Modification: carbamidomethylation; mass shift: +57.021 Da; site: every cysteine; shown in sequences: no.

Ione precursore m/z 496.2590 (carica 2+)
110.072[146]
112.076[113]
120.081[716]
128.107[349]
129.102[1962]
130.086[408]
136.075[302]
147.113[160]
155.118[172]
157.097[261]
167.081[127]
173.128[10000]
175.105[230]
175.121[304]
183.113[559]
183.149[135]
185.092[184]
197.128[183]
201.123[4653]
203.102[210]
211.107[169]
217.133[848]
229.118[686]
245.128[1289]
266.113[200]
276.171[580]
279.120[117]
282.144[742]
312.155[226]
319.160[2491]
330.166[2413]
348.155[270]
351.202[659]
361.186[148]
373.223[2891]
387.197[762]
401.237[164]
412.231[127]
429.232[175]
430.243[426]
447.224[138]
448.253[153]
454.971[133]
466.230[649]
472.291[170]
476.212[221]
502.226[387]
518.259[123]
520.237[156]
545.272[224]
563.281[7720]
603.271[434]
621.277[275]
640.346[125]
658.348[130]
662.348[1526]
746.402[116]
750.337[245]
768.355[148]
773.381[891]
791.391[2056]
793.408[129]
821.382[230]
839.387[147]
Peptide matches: {"TVEVPFKGD": "99%"}
Modified residues: none; Theoretical neutral mass: 990.5022 Da; Matched intensity: 81%; Organism: Homo sapiens; Order not fixed by the main ion series: T1-V2, K7-D9
Peak annotations:
120.081  immonium F
173.128  a2
183.113  b2-H2O
197.128  internal-VP
201.123  b2
211.107  internal-VE-H2O
217.133  internal-PF-CO
229.118  internal-VE
245.128  internal-PF
276.171  internal-FK
282.144  y5 2+
312.155  b3-H2O
319.160  y3
330.166  b3
373.223  internal-PFK
387.197  y7-H2O 2+
401.237  a4
429.232  b4
430.243  internal-PFKG
466.230  y4
472.291  internal-VPFK
545.272  y5-H2O
563.281  y5
662.348  y6
773.381  y7-H2O
791.391  y7

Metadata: The sample is from Homo sapiens. The fragments were produced by HCD.